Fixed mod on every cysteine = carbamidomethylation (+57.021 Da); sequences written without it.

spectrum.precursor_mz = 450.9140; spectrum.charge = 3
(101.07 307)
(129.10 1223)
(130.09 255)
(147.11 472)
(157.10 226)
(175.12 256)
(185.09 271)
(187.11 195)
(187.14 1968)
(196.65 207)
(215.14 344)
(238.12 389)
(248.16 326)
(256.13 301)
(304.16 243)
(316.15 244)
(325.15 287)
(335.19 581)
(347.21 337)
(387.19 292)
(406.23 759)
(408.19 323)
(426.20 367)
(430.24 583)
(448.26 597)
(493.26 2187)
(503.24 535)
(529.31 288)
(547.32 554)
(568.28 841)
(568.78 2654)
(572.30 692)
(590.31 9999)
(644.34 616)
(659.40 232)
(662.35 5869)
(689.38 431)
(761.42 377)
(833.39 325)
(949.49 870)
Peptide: KFATVDVPSASTK (prob. 99%)
Modifications: none
Chemical formula: C60H99N15O20
Monoisotopic mass: 1349.7191 Da
Precursor error: +0.8 ppm
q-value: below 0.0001
Organism: Sordaria macrospora
Order not shown by the fragments: K1-A3
Peak assignments:
(101.07 307) unknown
(129.10 1223) y1-H2O
(130.09 255) y1-NH3
(147.11 472) y1
(157.10 226) int(PS-CO)
(175.12 256) unknown
(185.09 271) int(PS)
(187.11 195) unknown
(187.14 1968) unknown
(196.65 207) unknown
(215.14 344) unknown
(238.12 389) int(PSA-H2O)
(248.16 326) y2
(256.13 301) int(PSA)
(304.16 243) unknown
(316.15 244) int(TVD)
(325.15 287) unknown
(335.19 581) y3
(347.21 337) b3
(387.19 292) int(ATVD)
(406.23 759) y4
(408.19 323) unknown
(426.20 367) unknown
(430.24 583) b4-H2O
(448.26 597) b4
(493.26 2187) y5
(503.24 535) unknown
(529.31 288) b5-H2O
(547.32 554) b5
(568.28 841) unknown
(568.78 2654) unknown
(572.30 692) y6-H2O
(590.31 9999) y6
(644.34 616) b6-H2O
(659.40 232) unknown
(662.35 5869) b6
(689.38 431) y7
(761.42 377) b7
(833.39 325) unknown
(949.49 870) unknown

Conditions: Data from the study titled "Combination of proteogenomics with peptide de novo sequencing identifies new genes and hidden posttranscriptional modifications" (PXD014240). Origin (species): Sordaria macrospora. Sample conditions: strain: R19027 (wild type); genotype: wild type; genome: PRJNA391581; material: mycelium; time: 7 days; medium: BMM liquid medium; method: trypsin digestion, pH 8. Cleavage enzyme: trypsin.